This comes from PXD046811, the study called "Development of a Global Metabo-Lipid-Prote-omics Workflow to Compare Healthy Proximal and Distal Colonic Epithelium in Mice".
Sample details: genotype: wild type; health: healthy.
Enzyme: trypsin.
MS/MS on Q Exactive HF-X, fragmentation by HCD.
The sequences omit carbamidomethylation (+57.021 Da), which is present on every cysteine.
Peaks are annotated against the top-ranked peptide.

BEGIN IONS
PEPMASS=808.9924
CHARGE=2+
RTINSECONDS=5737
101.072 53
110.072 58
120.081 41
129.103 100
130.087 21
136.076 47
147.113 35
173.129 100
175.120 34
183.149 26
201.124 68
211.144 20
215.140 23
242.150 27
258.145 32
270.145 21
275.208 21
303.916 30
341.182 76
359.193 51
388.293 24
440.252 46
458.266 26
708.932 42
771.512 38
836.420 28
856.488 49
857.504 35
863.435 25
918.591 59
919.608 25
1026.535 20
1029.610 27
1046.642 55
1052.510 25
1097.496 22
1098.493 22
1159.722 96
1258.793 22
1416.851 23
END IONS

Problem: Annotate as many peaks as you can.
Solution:
| m/z | ion |
|---|---|
| 147.113 | y1 +K |
| 275.208 | y2 +K |
| 388.293 | y3 +L |
| 771.512 | y7 |
| 918.591 | y8 +F |
| 1046.642 | y9 +Q |
| 1159.722 | y10 +L |
| 1258.793 | y11 +V |
| 1416.851 | y13 +SA |
| 708.932 | y13(2+) |
| 201.124 | b2 +TV |
| 359.193 | b4 +SA |
| 458.266 | b5 +V |
| 129.103 | y1-H2O |
| 130.087 | y1-NH3 |
| 1029.610 | y9-NH3 |
| 270.145 | b3-H2O |
| 341.182 | b4-H2O |
| 440.252 | b5-H2O |
| 173.129 | a2 |
| 242.150 | internal-LQ |
| 258.145 | internal-VSA |
| 101.072 | immonium Q |
| 120.081 | immonium F |

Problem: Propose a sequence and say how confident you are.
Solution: TVSAVLQFGNIVLKK
Chance of being right: 99%

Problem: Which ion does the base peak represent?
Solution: m/z 173.129 corresponds to a2, i.e. the first 2 residues (TV), charge 1+, minus CO.

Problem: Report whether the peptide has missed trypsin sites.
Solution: The chain stayed uncut after K14, which makes 1.

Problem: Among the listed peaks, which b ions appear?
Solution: b2, b4 and b5.